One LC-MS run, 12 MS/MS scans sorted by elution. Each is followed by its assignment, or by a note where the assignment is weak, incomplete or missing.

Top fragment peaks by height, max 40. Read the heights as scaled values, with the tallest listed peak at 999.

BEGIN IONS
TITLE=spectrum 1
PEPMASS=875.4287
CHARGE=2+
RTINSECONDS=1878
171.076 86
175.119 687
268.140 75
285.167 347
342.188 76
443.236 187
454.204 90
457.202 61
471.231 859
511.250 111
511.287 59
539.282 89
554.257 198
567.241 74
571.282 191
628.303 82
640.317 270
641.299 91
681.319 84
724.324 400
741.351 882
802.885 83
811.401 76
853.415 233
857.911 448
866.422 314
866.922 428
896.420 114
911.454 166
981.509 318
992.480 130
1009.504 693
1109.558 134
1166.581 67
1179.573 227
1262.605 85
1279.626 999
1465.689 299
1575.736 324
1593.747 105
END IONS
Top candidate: GARGEP(+15.99)GPTGLP(+15.99)GPP(+15.99)GER
Probability: 75%
Alternatives: something unlisted 25%
Measured neutral mass: 1748.843 Da
Annotation: y1 +R (175.119) | y5 (571.282) | y6 +G (628.303) | y7 +P(+15.99) (741.351) | y9 +GL (911.454) | y11 +PT (1109.558) | y12 +G (1166.581) | y13 +P(+15.99) (1279.626) | y13(2+) (640.317) | y15 +GE (1465.689) | y16(2+) +R (811.401) | b3 +GAR (285.167) | b4 +G (342.188) | b5 +E (471.231) | b7 +P(+15.99)G (641.299) | b10 +PTG (896.420) | b11 +L (1009.504) | b13 +P(+15.99)G (1179.573) | b17 (1575.736) | y4-17 (457.202) | y5-17 (554.257) | y7-17 (724.324) | y13-17 (1262.605) | y16-17(2+) (802.885) | b3-17 (268.140) | b5-17 (454.204) | b11-17 (992.480) | a5 (443.236) | a11 (981.509) | prec-18(2+) (866.422) | prec-17(2+) (866.922) | P(+15.99)G internal (171.076) | P(+15.99)GPTGL internal (539.282) | P(+15.99)GPP(+15.99)GE internal (567.241)

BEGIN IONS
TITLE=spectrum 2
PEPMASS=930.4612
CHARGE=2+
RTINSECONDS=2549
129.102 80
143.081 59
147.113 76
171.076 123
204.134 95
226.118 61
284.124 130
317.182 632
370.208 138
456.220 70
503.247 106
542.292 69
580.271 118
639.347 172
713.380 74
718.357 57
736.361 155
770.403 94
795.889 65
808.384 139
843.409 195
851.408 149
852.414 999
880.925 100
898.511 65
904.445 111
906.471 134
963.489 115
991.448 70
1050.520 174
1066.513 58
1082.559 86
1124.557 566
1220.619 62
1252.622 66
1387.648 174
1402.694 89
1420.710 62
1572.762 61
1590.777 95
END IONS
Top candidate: VGP(+15.99)P(+15.99)GPAGAP(+15.99)GP(+15.99)AGPLGEP(+15.99)GK
Probability: 75%
Alternatives: something unlisted 25%
Measured neutral mass: 1858.908 Da
Annotation: y1 +K (147.113) | y2 +G (204.134) | y3 +P(+15.99) (317.182) | y5 +GE (503.247) | y7 +PL (713.380) | y8 +G (770.403) | y12 (1124.557) | y14 +GA (1252.622) | y16 +PA (1420.710) | y18 +P(+15.99)G (1590.777) | y18(2+) (795.889) | y19(2+) +P(+15.99) (852.414) | y20(2+) +G (880.925) | b9 (736.361) | y16-18 (1402.694) | y18-18 (1572.762) | y19-18(2+) (843.409) | b9-18 (718.357) | a2 (129.102) | GP(+15.99)-28 internal (143.081) | GP(+15.99) internal (171.076) | GPA internal (226.118) | GP(+15.99)P(+15.99) internal (284.124)

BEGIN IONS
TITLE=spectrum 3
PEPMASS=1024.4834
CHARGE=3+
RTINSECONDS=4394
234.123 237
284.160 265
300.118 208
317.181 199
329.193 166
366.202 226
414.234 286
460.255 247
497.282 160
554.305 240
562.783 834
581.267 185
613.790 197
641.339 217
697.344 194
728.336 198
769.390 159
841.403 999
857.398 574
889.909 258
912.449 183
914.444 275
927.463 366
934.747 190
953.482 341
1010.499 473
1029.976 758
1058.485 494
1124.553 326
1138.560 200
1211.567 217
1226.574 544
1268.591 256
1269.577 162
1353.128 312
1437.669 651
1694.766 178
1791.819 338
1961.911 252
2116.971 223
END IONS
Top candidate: no confident match
Measured neutral mass: 3070.428 Da

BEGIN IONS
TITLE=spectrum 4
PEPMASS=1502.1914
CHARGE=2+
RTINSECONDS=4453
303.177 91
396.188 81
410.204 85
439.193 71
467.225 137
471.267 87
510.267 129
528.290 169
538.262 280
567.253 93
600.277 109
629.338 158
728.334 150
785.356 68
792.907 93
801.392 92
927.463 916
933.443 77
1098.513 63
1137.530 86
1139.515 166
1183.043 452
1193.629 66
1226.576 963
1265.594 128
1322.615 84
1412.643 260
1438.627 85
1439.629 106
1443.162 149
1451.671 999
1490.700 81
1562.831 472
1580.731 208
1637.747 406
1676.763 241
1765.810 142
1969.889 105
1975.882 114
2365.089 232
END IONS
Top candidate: GDRGDP(+15.99)GPAGLP(+15.99)GSQGAPGTP(+15.99)GP(+15.99)VGAP(+15.99)GDAGQR
Probability: 15%
Alternatives: GDRGDPGPAGLP(+15.99)GSQGAP(+15.99)GTP(+15.99)GP(+15.99)VGAP(+15.99)GDAGQR 10%; GDRGDP(+15.99)GPAGLPGSQGAP(+15.99)GTP(+15.99)GP(+15.99)VGAP(+15.99)GDAGQR 10%; something unlisted 65%
Localization is not certain.
Measured neutral mass: 3002.368 Da
Annotation (first sequence): y2 +QR (303.177) | y13 (1226.576) | b19 (1676.763) | P(+15.99)GPAG internal (396.188)

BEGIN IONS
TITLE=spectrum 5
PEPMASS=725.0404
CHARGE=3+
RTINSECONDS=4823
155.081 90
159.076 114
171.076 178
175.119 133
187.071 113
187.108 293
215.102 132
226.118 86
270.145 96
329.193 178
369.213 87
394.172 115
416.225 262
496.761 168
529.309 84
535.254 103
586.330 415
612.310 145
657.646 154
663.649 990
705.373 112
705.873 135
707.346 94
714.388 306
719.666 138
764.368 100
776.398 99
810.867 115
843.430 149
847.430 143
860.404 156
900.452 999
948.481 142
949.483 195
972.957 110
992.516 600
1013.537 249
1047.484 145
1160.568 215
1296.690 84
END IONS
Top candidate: GAQGPAGPAGP(+15.99)P(+15.99)GLIGEQGISGPR
Probability: 75%
Alternatives: something unlisted 25%
Measured neutral mass: 2172.099 Da
Annotation: y1 +R (175.119) | y3 +GP (329.193) | y4 +S (416.225) | y5 +I (529.309) | y6 +G (586.330) | y7 +Q (714.388) | y8 +E (843.430) | y9 +G (900.452) | y10 +I (1013.537) | y13 +P(+15.99)GL (1296.690) | y14(2+) +P(+15.99) (705.373) | b9 (707.346) | b10 +G (764.368) | b13 +P(+15.99)P(+15.99)G (1047.484) | b14 +L (1160.568) | b5-17 (394.172) | GP internal (155.081) | GE-28 internal (159.076) | GP(+15.99) internal (171.076) | GE internal (187.071) | GPA internal (226.118) | y14(2+) 13C (705.873)

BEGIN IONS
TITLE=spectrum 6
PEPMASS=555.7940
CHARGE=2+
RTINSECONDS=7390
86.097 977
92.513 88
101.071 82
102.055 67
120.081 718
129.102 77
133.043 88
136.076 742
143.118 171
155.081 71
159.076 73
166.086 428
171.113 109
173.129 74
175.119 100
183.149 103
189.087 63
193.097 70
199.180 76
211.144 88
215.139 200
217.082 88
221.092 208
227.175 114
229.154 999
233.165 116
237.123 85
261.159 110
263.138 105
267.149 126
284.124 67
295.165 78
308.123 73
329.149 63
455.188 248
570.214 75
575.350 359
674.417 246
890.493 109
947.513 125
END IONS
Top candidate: YGSEVSLSLR
Probability: 99%
Alternatives: none found
Modifications: none
Calculated mass: 1109.5717 Da
Explained intensity: 39%
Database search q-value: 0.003
Measured neutral mass: 1109.573 Da
Cleavage: one end was not made by the enzyme
Annotation: y1 +R (175.119) | y5 (575.350) | y6 +V (674.417) | y8 +SE (890.493) | y9 +G (947.513) | b2 +YG (221.092) | b3 +S (308.123) | a2 (193.097) | Imm-L/I (86.097) | Imm-E (102.055) | Imm-Y (136.076)

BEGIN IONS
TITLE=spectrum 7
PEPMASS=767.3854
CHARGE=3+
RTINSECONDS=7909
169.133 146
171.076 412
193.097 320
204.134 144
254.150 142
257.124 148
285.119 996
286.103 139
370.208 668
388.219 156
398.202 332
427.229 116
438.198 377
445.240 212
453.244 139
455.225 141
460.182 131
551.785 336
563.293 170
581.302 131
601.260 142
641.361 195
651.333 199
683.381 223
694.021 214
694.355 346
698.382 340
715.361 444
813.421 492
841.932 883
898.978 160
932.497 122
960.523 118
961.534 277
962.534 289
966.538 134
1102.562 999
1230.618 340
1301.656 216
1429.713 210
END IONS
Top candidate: GYP(+15.99)GNIGPVGAAGAP(+15.99)GPHGPVGP(+15.99)AGK
Probability: 35%
Alternatives: something unlisted 65%
Measured neutral mass: 2299.134 Da
Annotation: y2 +GK (204.134) | y4 +P(+15.99)A (388.219) | y5 +G (445.240) | y7 +PV (641.361) | y8 +G (698.382) | y10 +PH (932.497) | y12 +P(+15.99)G (1102.562) | y12(2+) (551.785) | y14 +GA (1230.618) | y15 +A (1301.656) | y15(2+) (651.333) | y17 +GA (1429.713) | y17(2+) (715.361) | y19(2+) +PV (813.421) | y20(2+) +G (841.932) | y24(3+) (694.021) | y4-18 (370.208) | b6-17 (601.260) | a2 (193.097) | P(+15.99)G internal (171.076) | GPV internal (254.150) | GAAG internal (257.124) | P(+15.99)GN internal (285.119) | P(+15.99)GNI internal (398.202) | PVGAAG internal (453.244) | P(+15.99)GNIG internal (455.225) | y24(3+) 13C (694.355)

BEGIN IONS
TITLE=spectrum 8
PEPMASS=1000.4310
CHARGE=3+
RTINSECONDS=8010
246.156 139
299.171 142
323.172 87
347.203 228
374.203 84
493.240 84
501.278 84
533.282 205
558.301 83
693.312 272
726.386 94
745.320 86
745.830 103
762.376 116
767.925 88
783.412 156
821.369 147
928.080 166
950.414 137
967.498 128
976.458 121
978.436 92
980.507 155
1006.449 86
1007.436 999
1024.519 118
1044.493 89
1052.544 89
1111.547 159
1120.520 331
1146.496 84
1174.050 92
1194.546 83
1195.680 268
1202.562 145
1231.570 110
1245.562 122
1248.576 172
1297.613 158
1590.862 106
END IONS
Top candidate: AQVSNEDC(+57.02)LQVEN(+0.98)C(+57.02)TQLGEQC(+57.02)WTAR at M+2
Probability: 40%
Alternatives: AQVSN(+0.98)EDC(+57.02)LQVENC(+57.02)TQLGEQC(+57.02)WTAR at M+2 35%; AQVSNEDC(+57.02)LQ(+0.98)VENC(+57.02)TQLGEQC(+57.02)WTAR at M+2 10%; something unlisted 15%
Measured neutral mass: 2998.271 Da (M+2 peak)
Annotation (first sequence): y2 +AR (246.156) | y3 +T (347.203) | y4 +W (533.282) | y5 +C(+57.02) (693.312) | y6 +Q (821.369) | y7 +E (950.414) | y8 +G (1007.436) | y9 +L (1120.520) | y10 +Q (1248.576) | b3 +AQV (299.171)

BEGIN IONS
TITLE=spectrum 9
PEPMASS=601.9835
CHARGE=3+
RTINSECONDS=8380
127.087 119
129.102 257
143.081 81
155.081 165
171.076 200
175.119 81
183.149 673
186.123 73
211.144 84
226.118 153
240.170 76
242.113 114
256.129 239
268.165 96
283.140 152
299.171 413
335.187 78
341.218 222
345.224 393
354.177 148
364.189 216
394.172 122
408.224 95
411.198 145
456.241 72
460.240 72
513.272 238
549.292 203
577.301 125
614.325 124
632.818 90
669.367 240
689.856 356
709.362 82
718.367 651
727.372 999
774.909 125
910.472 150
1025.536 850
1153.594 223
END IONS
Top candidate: TGPIGPQGAP(+15.99)GKP(+15.99)GPDGLR
Probability: 70%
Alternatives: something unlisted 30%
Measured neutral mass: 1802.929 Da
Annotation: y1 +R (175.119) | y3 +GL (345.224) | y6 +GPD (614.325) | y7 +P(+15.99) (727.372) | y7(2+) (364.189) | y10 +P(+15.99)GK (1025.536) | y10(2+) (513.272) | y12 +GA (1153.594) | y12(2+) (577.301) | y14(2+) +PQ (689.856) | y15(2+) +G (718.367) | y16(2+) +I (774.909) | y17(3+) +P (549.292) | b3 +TGP (256.129) | y7-18 (709.362) | y13-17(2+) (632.818) | b5-18 (408.224) | GP-28 internal (127.087) | P(+15.99)G-28 internal (143.081) | GP internal (155.081) | P(+15.99)G internal (171.076) | PI-28 internal (183.149) | GK internal (186.123) | PI internal (211.144) | PQ internal (226.118) | GAP(+15.99) internal (242.113) | GPI internal (268.165) | GPQ internal (283.140) | P(+15.99)GK internal (299.171) | PQGA internal (354.177)

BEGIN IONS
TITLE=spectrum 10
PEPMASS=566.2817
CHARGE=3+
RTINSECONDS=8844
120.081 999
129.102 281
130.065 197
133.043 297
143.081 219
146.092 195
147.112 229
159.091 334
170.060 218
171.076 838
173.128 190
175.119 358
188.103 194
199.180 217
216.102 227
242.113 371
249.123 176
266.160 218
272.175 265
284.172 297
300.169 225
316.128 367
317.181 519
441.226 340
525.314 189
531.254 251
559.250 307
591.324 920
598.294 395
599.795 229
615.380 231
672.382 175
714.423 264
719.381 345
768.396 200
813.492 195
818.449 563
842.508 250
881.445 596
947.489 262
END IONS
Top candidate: SGLP(+15.99)GAP(+15.99)GFP(+15.99)GISGHP(+15.99)GK
Probability: 35%
Alternatives: something unlisted 65%
Measured neutral mass: 1695.823 Da
Annotation: y1 +K (147.112) | y3 +P(+15.99)G (317.181) | y6 +SGH (598.294) | y8 +GI (768.396) | y9 +P(+15.99) (881.445) | y9(2+) (441.226) | y12(2+) +P(+15.99)GF (599.795) | y1-18 (129.102) | P(+15.99)GA internal (242.113) | P(+15.99)GAP(+15.99)GF internal (559.250) | Imm-F (120.081)

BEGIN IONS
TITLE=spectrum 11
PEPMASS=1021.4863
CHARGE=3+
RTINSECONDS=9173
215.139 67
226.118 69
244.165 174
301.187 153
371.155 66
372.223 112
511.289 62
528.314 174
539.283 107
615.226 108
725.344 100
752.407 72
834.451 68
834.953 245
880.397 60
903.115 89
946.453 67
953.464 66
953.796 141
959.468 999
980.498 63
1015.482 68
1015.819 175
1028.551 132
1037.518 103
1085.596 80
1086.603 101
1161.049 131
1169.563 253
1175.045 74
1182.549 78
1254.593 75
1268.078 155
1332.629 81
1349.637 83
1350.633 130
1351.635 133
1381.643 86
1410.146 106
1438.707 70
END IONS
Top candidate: GEP(+15.99)GPTGLP(+15.99)GPP(+15.99)GERGGP(+15.99)GSRGFP(+15.99)GADGVAGPK
Probability: 30%
Alternatives: something unlisted 70%
Measured neutral mass: 3061.437 Da
Annotation: y2 +PK (244.165) | y3 +G (301.187) | y4 +A (372.223) | y6 +GV (528.314) | y25(2+) (1169.563) | y31(2+) (1438.707) | y31(3+) (959.468) | b8 (725.344) | b25(2+) (1175.045) | b27(2+) +AD (1268.078) | b30(2+) +GVA (1381.643) | b31(2+) +G (1410.146) | y6-17 (511.289) | y25-17(2+) (1161.049) | prec-18(3+) (1015.482) | prec-17(3+) (1015.819) | AGP internal (226.118) | P(+15.99)GPTGL internal (539.283)

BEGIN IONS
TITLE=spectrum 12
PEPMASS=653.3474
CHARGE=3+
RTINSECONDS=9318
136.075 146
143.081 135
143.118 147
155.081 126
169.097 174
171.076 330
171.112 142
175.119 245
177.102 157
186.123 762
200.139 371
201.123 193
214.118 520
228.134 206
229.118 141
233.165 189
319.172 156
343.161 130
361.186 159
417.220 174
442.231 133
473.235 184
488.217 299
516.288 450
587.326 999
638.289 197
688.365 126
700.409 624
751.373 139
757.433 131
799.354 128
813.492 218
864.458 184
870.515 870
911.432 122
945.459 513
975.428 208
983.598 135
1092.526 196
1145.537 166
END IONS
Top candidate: NLRN(+0.98)M(+15.99)SNQLGLLAVNQR
Probability: 40%
Alternatives: N(+0.98)LRNM(+15.99)SNQLGLLAVNQR 25%; NLRNM(+15.99)SN(+0.98)QLGLLAVNQR 20%; NLRNM(+15.99)SNQ(+0.98)LGLLAVNQR 10%
Localization is not certain.
Measured neutral mass: 1957.020 Da
Annotation (first sequence): y1 +R (175.119) | y3 +NQ (417.220) | y4 +V (516.288) | y5 +A (587.326) | y6 +L (700.409) | y7 +L (813.492) | y8 +G (870.515) | y9 +L (983.598) | b2 +NL (228.134) | b8 (975.428) | b8(2+) (488.217) | b10 +LG (1145.537) | b8-64 (911.432) | a2 (200.139) | LG-28 internal (143.118) | LG internal (171.112) | VN-28 internal (186.123) | VN internal (214.118)

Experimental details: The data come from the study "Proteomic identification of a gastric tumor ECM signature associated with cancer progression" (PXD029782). The sample analysed here came from Homo sapiens. The study characterizes the extracellular matrix proteome of human gastric mucosa to find ECM remodeling linked to gastric cancer. Tissue from nine gastric adenocarcinoma patients (tumor, normal mucosa about 1 cm away and normal mucosa about 5 cm away) was decellularized and analysed by label-free quantitative proteomics. Sample conditions: material: normal distant gastric mucosa ECM (decellularized); clinical group: gastric adenocarcinoma patient. The proteins underwent trypsin digestion. How were the spectra acquired? On Q Exactive, using HCD.